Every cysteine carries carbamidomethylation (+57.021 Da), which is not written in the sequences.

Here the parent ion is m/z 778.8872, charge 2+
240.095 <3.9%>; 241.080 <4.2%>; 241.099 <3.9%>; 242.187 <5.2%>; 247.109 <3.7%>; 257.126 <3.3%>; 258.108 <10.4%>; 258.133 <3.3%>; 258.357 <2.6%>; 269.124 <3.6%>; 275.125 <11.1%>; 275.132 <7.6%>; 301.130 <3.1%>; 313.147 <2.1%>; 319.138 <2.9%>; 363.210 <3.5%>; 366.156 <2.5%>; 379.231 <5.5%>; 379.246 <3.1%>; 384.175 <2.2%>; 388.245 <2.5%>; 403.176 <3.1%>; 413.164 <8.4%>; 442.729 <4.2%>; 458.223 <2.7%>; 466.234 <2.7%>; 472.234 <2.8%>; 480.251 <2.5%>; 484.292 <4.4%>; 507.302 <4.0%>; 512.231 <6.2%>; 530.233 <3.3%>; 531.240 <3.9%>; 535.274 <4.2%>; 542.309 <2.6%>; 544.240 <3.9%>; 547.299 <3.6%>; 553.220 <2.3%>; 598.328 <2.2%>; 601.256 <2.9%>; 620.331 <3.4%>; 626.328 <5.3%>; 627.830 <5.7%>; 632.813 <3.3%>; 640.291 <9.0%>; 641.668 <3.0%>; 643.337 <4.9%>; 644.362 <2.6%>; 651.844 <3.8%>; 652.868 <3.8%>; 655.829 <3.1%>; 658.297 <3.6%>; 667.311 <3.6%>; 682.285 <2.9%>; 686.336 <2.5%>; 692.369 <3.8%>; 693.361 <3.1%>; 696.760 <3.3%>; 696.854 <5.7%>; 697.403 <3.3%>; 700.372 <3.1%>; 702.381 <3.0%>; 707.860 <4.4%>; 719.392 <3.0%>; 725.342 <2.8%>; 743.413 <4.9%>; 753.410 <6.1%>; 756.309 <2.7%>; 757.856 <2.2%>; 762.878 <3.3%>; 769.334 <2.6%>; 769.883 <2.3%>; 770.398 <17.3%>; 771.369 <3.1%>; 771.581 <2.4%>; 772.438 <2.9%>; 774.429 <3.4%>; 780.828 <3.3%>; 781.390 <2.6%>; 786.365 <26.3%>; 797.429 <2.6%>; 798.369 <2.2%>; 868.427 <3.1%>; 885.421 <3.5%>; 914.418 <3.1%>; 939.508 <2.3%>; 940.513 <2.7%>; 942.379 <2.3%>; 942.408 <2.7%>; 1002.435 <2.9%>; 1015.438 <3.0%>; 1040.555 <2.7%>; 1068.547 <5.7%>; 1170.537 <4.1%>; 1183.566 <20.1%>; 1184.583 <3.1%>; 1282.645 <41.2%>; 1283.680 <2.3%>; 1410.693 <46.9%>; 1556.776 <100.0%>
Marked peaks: 275.132 [y2], 786.365 [y7], 914.418 [y9], 658.297 [y12^2+], 242.187 [b2], 379.246 [b3], 542.309 [b4], 700.372 [b6], 939.508 [b9], 1068.547 [b10], 1183.566 [b11], 1282.645 [b12], 1410.693 [b13], 257.126 [y2-H2O], 258.108 [y2-NH3], 601.256 [y5-NH3], 769.334 [y7-NH3], 626.328 [b5-NH3], 753.410 [b7-H2O], 632.813 [b12-H2O^2+], 696.854 [b13-H2O^2+], 1040.555 [a10], 769.883 [p-H2O^2+], 1556.776 [p], 413.164 [internal PAED], 640.291 [internal PAEDVQ], 940.513 [b9 isotope]
Best hit: LKHYTGAPAEDVQQ [high, 99%]
Molecular formula: C68H105N19O23; Precursor mass error: -2.1 ppm; Intensity explained: 56%; Bond coverage: 11 of 13; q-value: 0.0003; Cleavage: one end was not made by the enzyme; Residues whose order the peaks leave open: L1-K2, P8-A9

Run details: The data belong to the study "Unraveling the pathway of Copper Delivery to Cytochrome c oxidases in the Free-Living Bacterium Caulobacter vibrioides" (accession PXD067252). In terms of species, the sample is from Caulobacter vibrioides NA1000. Sample conditions: strain: NA1000; material: whole cells. Protease for the digest: trypsin. The mass spectrometer used for acquisition was timsTOF Pro.